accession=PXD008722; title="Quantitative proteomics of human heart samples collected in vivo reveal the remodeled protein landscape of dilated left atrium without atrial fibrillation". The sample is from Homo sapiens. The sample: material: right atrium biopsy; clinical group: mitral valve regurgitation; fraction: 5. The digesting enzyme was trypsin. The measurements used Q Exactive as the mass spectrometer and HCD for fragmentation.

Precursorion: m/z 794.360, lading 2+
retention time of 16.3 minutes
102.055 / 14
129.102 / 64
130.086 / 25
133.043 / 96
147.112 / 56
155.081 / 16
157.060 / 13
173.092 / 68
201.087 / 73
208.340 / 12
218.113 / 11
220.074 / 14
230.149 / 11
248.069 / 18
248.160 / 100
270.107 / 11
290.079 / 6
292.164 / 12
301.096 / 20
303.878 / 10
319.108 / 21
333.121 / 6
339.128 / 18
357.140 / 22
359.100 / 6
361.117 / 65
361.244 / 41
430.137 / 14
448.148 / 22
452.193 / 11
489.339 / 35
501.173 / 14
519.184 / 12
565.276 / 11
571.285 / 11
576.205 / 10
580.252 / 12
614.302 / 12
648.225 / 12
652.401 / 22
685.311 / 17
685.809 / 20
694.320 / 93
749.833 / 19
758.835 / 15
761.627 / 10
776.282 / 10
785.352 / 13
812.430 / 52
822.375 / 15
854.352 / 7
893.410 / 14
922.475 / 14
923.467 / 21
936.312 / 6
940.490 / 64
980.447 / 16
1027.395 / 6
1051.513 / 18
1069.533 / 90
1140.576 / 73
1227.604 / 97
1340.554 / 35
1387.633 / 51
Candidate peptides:
#1 AEC(cam)SAEQC(cam)YKITK (confidence 99%)
PTMs: carbamidomethylation on C3 and carbamidomethylation on C8 | Elemental formula: C65H106N18O24S2 | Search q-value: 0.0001 | From protein: NADP-dependent malic enzyme (ME1, P48163) | Residues: 413-425 | Residues whose order the peaks leave open: none
Fragment annotation: 147.112 is y1, 248.160 is y2, 361.244 is y3, 489.339 is y4, 652.401 is y5, 812.430 is y6, 940.490 is y7, 1069.533 is y8, 1140.576 is y9, 1227.604 is y10, 614.302 is y10^2+, 1387.633 is y11, 694.320 is y11^2+, 758.835 is y12^2+, 201.087 is b2, 361.117 is b3, 448.148 is b4, 519.184 is b5, 648.225 is b6, 776.282 is b7, 936.312 is b8, 1340.554 is b11, 129.102 is y1-H2O, 130.086 is y1-NH3, 230.149 is y2-H2O, 922.475 is y7-H2O, 923.467 is y7-NH3, 1051.513 is y8-H2O, 685.311 is y11-H2O^2+, 685.809 is y11-NH3^2+, 749.833 is y12-H2O^2+, 430.137 is b4-H2O, 501.173 is b5-H2O, 173.092 is a2, 333.121 is a3, 785.352 is precursor-H2O^2+, 220.074 is C(cam)S-CO internal, 248.069 is C(cam)S internal, 290.079 is EC(cam) internal, 292.164 is YK internal, 301.096 is C(cam)SA-H2O internal, 319.108 is C(cam)SA internal, 452.193 is C(cam)YK internal, 565.276 is C(cam)YKI internal, 580.252 is QC(cam)YK internal, 102.055 is immonium E, 133.043 is immonium C(cam)